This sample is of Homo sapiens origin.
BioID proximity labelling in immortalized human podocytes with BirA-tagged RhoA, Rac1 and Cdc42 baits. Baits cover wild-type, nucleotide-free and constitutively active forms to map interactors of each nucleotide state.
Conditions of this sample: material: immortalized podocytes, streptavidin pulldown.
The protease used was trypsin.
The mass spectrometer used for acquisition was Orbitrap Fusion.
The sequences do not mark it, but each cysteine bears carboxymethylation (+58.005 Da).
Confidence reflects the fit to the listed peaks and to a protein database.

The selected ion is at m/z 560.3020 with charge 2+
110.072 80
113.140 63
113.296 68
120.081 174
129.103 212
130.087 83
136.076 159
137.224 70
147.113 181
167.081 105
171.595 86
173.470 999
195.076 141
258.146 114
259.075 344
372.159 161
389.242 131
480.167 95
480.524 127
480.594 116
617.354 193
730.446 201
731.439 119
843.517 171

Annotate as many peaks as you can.
129.10: y1-H2O+, 130.09: y1-NH3+, 147.11: y1+, 258.15: y2-H2O+, 259.08: b2-H2O+, 372.16: b3-H2O+, 389.24: y3+, 617.35: y5+, 730.45: y6+, 843.52: y7+

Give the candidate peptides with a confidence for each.
1. EM(ox)LIEVIEK (99%)

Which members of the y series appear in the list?
y1, y3, y5, y6 and y7.

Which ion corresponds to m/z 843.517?
Peak m/z 843.517 -> y7+: the last 7 residues (LIEVIEK), charge 1+.